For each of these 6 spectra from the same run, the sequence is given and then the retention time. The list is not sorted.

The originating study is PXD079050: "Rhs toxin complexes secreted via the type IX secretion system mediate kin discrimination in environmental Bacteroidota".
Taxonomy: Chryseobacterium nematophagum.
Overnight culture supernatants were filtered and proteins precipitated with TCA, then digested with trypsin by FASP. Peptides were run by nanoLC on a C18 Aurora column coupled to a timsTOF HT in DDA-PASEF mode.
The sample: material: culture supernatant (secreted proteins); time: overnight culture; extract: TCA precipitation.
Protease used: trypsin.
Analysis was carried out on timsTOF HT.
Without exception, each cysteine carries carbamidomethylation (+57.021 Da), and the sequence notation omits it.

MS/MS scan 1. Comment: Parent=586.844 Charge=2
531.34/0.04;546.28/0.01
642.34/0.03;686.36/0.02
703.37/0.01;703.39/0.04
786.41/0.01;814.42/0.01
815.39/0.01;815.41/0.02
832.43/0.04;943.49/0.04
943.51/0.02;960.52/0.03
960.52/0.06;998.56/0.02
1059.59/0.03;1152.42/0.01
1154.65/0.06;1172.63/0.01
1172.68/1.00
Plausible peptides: {"LVKEGDTVRR": 0.99}
Ion assignments:
y4	531.34
y6	703.39
y7	832.43
y8	960.52
y9	1059.59
b6	642.34
b9	998.56
y6-NH3	686.36
y7-H2O	814.42
y7-NH3	815.41
y8-NH3	943.49
prec	1172.68
Retention time: 16.0 min

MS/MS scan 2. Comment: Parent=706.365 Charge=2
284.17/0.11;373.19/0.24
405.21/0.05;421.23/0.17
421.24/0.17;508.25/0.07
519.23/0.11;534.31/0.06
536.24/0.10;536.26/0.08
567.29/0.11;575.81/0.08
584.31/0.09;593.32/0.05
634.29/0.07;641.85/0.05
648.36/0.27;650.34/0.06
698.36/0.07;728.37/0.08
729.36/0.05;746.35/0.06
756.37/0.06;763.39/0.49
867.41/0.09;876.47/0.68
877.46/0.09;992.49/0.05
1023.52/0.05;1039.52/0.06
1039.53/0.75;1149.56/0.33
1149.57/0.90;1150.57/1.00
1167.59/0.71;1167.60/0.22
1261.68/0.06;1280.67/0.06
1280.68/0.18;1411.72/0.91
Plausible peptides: {"MIQYLDNIHHK": 0.99}
Ion assignments:
y2	284.17
y3	421.23
y4	534.31
y5	648.36
y6	763.39
y7	876.47
y8	1039.53
y9	1167.59
y9++	584.31
y10	1280.67
b3	373.19
b4	536.26
y9-H2O	1149.57
y9-NH3	1150.57
b4-NH3	519.23
b6-H2O	746.35
prec	1411.72
IQY internal	405.21
Retention time: 27.5 min

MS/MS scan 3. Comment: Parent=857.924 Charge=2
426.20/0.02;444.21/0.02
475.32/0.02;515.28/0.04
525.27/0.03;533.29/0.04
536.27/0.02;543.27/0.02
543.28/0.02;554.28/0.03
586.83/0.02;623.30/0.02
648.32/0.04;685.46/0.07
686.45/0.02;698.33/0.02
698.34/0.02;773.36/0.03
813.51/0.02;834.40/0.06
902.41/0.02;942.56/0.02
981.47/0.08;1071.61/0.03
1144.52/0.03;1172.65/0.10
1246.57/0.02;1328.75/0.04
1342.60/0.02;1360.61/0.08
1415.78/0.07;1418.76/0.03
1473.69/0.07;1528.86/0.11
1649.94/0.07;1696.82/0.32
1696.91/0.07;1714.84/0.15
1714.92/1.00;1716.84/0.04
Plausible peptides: {"QIIDTYFWDEKEK": 0.99}
Ion assignments:
y4	533.29
y5	648.32
y6	834.40
y7	981.47
y9++	623.30
y10	1360.61
y11	1473.69
y4-H2O	515.28
y10-H2O	1342.60
b5-NH3	554.28
prec	1714.84
Retention time: 41.3 min

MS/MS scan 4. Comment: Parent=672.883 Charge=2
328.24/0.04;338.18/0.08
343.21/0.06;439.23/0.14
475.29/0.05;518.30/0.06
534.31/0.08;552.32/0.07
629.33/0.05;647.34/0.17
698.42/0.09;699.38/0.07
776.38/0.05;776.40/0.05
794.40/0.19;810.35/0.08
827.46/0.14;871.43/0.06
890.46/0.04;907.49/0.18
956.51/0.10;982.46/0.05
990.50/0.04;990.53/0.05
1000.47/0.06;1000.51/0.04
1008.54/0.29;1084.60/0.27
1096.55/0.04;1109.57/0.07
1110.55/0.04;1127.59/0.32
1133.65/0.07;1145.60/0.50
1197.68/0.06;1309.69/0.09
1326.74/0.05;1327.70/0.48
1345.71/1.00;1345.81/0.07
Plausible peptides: {"FLKEEEIIPAR": 0.99}
Ion assignments:
y3	343.21
y6	698.42
y7	827.46
y8	956.51
y9	1084.60
y10	1197.68
b4	518.30
b5	647.34
b6	776.38
b5-H2O	629.33
Retention time: 33.2 min

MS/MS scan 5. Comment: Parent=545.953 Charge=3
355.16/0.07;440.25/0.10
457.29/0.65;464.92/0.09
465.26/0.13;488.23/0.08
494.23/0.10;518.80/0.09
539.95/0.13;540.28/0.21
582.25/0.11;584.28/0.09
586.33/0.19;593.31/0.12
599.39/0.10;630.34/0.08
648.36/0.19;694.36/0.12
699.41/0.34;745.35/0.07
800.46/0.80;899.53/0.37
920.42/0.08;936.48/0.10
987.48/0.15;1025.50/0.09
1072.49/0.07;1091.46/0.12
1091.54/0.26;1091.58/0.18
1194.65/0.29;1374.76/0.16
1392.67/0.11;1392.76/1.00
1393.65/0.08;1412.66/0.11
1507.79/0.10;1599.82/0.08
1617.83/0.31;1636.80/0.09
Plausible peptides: {"QDPTTGHVTLEPGKR": 0.99}
Ion assignments:
y4	457.29
y5	586.33
y6	699.41
y7	800.46
y8	899.53
y9++	518.80
y11	1194.65
y12++	648.36
y13	1392.76
y13+++	464.92
y14	1507.79
y4-NH3	440.25
y13-H2O	1374.76
b6-H2O	582.25
b9-NH3	920.42
prec-H2O+++	539.95
prec-NH3+++	540.28
PTTGH internal	494.23
PTTGHV internal	593.31
y13+++ isotope	465.26
Retention time: 21.8 min

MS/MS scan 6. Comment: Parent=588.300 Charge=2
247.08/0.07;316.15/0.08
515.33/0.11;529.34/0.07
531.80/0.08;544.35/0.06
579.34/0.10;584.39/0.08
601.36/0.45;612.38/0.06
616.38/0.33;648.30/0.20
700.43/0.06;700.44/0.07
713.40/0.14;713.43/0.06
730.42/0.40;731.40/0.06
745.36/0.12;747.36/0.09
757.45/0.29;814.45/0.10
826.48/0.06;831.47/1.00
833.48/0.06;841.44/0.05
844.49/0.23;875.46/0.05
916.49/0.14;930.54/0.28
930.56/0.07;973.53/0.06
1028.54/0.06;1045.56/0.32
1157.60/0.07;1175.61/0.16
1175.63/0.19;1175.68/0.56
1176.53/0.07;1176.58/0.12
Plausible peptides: {"SDESGVGGLNLK": 0.99}
Ion assignments:
y5	544.35
y6	601.36
y7	700.44
y8	757.45
y9	844.49
y10	973.53
y9-H2O	826.48
Likely co-fragmented peptide: MDVTNTQLVR/2 at m/z 588.81, with y4 515.33, y5 616.38, y6 730.42, y7 831.47, y8 930.54, y9 1045.56
Retention time: 30.5 min